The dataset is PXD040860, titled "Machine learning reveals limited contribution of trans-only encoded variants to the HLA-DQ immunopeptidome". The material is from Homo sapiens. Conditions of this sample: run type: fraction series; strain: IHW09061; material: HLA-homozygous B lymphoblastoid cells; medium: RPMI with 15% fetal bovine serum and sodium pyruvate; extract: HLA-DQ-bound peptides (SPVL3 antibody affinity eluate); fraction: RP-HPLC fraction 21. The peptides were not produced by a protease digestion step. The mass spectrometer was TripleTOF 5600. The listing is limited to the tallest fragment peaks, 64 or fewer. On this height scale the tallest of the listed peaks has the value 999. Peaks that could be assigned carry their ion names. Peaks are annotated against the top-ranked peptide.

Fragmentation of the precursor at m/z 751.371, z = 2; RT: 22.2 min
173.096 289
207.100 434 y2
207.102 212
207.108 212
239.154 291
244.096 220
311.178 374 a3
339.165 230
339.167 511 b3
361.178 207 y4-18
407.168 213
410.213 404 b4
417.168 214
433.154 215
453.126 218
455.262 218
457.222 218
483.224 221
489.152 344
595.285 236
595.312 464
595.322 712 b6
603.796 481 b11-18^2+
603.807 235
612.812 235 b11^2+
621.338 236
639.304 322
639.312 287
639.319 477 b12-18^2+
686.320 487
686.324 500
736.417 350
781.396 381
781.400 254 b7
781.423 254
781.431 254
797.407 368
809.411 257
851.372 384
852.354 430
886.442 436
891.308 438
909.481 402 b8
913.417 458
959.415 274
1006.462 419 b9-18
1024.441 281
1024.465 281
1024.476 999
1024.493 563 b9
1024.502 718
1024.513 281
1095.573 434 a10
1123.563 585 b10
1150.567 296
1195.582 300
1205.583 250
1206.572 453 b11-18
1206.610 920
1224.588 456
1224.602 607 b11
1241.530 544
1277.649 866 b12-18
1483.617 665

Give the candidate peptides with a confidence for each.
(pyro)-QNIAKGWQDVTATS, near certain, 99%

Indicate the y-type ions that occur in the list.
y2.